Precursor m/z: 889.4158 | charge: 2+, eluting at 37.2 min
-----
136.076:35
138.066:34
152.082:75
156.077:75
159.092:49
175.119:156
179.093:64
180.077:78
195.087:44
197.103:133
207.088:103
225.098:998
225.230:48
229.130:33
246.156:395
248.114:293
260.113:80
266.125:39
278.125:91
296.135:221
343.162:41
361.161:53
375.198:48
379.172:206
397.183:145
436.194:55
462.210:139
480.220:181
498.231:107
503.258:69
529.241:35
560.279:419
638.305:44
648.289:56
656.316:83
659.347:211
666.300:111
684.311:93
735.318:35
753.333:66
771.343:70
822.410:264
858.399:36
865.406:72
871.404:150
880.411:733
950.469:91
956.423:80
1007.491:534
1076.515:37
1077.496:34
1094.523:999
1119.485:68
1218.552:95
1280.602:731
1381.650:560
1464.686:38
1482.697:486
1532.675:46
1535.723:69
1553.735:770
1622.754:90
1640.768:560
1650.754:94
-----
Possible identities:
1. HSATTWSGQYVGGAEAR: very high
Modified residues: none
Elemental formula: C76H112N24O26
Bonds covered: 15 of 16
From protein: Streptavidin (P22629)
Species: Streptomyces avidinii
Measured neutral mass: 1776.817 Da
Order taken from the database: G13-A14
Fragment annotation:
136.076	immonium Y
159.092	immonium W
175.119	y1
197.103	a2
207.088	b2-H2O
225.098	b2
229.130	y2-NH3
246.156	y2
278.125	b3-H2O
296.135	b3
375.198	y3
379.172	b4-H2O
397.183	b4
480.220	b5-H2O
498.231	b5
503.258	y5
560.279	y6
656.316	a6
659.347	y7
666.300	b6-H2O
684.311	b6
753.333	b7-H2O
771.343	b7
822.410	y8
880.411	precursor-H2O^2
950.469	y9
956.423	b9
1007.491	y10
1076.515	y11-H2O
1077.496	y11-NH3
1094.523	y11
1119.485	b10
1218.552	b11
1280.602	y12
1381.650	y13
1464.686	y14-H2O
1482.697	y14
1532.675	b15
1535.723	y15-H2O
1553.735	y15
1622.754	y16-H2O
1640.768	y16

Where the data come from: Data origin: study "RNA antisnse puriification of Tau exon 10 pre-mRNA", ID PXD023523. Species of origin: Homo sapiens. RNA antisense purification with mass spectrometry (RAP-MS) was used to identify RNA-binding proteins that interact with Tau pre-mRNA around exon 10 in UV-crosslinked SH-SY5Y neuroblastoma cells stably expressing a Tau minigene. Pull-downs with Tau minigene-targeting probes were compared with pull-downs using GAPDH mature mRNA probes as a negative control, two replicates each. Experimental condition: strain: SH-SY5Y; material: cells; genotype: stably expressing Tau minigene; treatment: GAPDH mRNA probe pull-down (control); extract: RNA antisense purification after UV crosslinking. Proteolytic enzyme: trypsin. MS instrument: Q Exactive HF | fragmentation: HCD.